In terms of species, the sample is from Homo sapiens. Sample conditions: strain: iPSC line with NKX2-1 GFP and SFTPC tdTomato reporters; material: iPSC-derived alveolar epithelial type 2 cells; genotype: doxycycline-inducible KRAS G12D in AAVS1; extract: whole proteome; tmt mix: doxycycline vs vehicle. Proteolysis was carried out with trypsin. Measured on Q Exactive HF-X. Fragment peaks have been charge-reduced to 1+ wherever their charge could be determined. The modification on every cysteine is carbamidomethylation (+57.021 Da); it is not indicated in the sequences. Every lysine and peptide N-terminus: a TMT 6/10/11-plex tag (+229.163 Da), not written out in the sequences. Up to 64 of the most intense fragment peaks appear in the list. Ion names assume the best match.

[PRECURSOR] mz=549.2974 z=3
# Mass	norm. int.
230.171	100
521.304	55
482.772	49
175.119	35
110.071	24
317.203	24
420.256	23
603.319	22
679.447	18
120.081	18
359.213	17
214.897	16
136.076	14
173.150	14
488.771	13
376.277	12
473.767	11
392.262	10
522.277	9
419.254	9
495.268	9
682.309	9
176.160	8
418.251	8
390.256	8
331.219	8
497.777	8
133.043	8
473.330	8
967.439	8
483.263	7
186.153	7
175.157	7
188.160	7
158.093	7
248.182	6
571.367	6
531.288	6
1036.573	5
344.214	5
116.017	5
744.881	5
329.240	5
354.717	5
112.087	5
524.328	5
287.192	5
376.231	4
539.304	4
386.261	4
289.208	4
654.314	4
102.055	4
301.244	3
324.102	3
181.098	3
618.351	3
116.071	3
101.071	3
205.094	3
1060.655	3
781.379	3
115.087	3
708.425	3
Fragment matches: 102.055 is imm E, 112.087 is imm R-17, 120.081 is imm F, 133.043 is imm C(cam), 136.076 is imm Y, 158.093 is y1-17, 175.119 is y1, 230.171 is cleaved tag, 331.219 is a1, 359.213 is b1, 522.277 is b2, 654.314 is a3, 679.447 is y3, 682.309 is b3, 781.379 is b4, 967.439 is b6
Hits:
- EYCVADFKR (confidence 99%)
Formula: C68[13C]8H118N16[15N]2O20S; Calculated mass: 1644.8700 Da; Error: +0.3 ppm; Matched intensity: 36%; Bonds covered: 6 of 8; Neutral mass: 1644.870 Da; Order not shown by the fragments: A5-D6, F7-K8